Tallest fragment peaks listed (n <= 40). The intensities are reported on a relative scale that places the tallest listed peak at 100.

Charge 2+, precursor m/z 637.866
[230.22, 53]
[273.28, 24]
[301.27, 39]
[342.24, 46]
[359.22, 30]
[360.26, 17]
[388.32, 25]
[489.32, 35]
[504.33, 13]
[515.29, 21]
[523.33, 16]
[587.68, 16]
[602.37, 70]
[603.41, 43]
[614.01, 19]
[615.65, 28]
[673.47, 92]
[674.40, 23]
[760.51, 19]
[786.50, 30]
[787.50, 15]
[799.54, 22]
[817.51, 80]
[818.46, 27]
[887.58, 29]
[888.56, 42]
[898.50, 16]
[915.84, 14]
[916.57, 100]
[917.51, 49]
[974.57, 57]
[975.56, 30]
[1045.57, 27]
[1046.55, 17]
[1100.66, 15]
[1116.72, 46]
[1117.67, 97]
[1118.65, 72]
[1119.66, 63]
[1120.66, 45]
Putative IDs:
1. (tmt)-ASTLASGVPSR - very strong
Mods: a TMT 6/10/11-plex tag on the N-terminus
Chemical formula: C51[13C]4H96N15[15N]O18
Theoretical neutral mass: 1273.7193 Da
Matched intensity: 57%
Order not fixed by the main ion series: L4-S6, P9-S10
Peak identities:
* 359.22 = y3
* 515.29 = y5
* 786.50 = y8
* 887.58 = y9
* 974.57 = y10
* 301.27 = b1
* 388.32 = b2
* 489.32 = b3
* 760.51 = b6
* 817.51 = b7
* 916.57 = b8
* 1100.66 = b10
* 342.24 = y3-NH3
* 799.54 = b7-H2O
* 898.50 = b8-H2O
* 273.28 = a1
* 602.37 = y6 or b4
* 673.47 = y7 or b5
* 787.50 = y8 iso1
* 818.46 = b7 iso1
* 917.51 = b8 iso1
* 975.56 = y10 iso1

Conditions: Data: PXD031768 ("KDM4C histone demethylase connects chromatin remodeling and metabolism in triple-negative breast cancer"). Sample: Homo sapiens. Sample conditions: extract: KDM4C chromatin immunoprecipitation (RIME). Protein cleavage by trypsin. Tandem mass spectra were obtained on LTQ Orbitrap Velos by means of CID fragmentation. The fragment scans are low resolution (about ±0.5 m/z).